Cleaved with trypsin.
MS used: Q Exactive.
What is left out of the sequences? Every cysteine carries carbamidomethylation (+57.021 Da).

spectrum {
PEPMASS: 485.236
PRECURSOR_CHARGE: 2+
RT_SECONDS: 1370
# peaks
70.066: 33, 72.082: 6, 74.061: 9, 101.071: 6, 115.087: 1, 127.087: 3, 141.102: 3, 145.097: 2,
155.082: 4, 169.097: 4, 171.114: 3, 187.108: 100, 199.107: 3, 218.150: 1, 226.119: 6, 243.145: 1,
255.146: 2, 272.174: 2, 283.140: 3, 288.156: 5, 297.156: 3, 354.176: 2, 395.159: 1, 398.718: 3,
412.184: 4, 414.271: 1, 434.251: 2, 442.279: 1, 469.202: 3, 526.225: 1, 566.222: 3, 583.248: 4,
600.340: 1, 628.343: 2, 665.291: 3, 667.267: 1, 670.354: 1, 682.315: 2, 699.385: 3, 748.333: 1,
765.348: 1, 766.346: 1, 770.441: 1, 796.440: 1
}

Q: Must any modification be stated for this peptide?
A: Negative.

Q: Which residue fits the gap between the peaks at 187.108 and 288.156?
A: The step is 101.048; threonine (T) has residue mass 101.048 and matches it.

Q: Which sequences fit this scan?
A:
1. GPQADNVTPA (prob. 99%)

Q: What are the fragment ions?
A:
| m/z | ion |
|---|---|
| 70.066 | immonium P |
| 72.082 | immonium V |
| 74.061 | immonium T |
| 101.071 | immonium Q |
| 127.087 | a2 |
| 155.082 | b2 |
| 169.097 | y2-H2O |
| 171.114 | internal TP-CO |
| 187.108 | y2 |
| 199.107 | internal TP |
| 226.119 | internal PQ |
| 255.146 | a3 |
| 283.140 | b3 |
| 288.156 | y3 |
| 297.156 | internal PQA |
| 354.176 | b4 |
| 412.184 | internal PQAD |
| 469.202 | b5 |
| 526.225 | internal PQADN |
| 566.222 | b6-NH3 |
| 583.248 | b6 |
| 665.291 | b7-NH3 |
| 682.315 | b7 |
| 765.348 | b8-H2O |

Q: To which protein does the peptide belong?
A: Major cold shock protein, ssDNA-binding property (cspA, Q0RAX7), residues 58 to 67.

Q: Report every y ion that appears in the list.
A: y2 and y3.

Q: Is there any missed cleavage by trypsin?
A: There are none.